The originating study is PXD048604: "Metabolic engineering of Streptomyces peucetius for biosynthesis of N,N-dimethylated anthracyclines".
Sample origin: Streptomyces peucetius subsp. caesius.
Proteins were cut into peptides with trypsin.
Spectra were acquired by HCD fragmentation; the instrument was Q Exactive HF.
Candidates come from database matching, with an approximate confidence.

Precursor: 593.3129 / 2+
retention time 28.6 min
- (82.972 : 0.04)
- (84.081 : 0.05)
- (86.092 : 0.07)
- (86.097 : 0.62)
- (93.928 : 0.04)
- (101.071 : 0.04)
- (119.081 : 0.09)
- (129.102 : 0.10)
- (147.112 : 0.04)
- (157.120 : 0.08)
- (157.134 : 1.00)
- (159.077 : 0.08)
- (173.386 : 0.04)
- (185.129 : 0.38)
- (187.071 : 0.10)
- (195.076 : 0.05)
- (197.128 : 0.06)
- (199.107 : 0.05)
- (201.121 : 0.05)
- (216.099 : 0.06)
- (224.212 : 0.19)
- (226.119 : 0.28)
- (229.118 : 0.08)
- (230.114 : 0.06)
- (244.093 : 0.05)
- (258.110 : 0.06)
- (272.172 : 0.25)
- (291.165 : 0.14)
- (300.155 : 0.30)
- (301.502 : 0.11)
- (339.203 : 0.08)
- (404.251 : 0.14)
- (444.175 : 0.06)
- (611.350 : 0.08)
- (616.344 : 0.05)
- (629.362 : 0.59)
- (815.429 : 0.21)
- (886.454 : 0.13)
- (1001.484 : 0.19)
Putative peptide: ALDAGEPQISGK, likely, 70% / ALDAGEPQLSGK, unlikely, 25%
These differ only by I and L, which have the same mass.
Neutral mass: 1184.611 Da
Ion assignments for the first candidate:
a2+: 157.134
imm(L/I): 86.097
y6+: 629.362
b2+: 185.129
b3+: 300.155
int. PQ: 226.119
y8+: 815.429
y10+: 1001.484
y4+: 404.251
y3+: 291.165
y9+: 886.454
int. DA: 187.071
y1-H2O+: 129.102
int. DA-CO: 159.077
int. LD: 229.118
int. PQI: 339.203
y6-H2O+: 611.350
int. AGE: 258.110
int. DAG: 244.093
imm(K-NH3): 84.081
y1+: 147.112
imm(Q): 101.071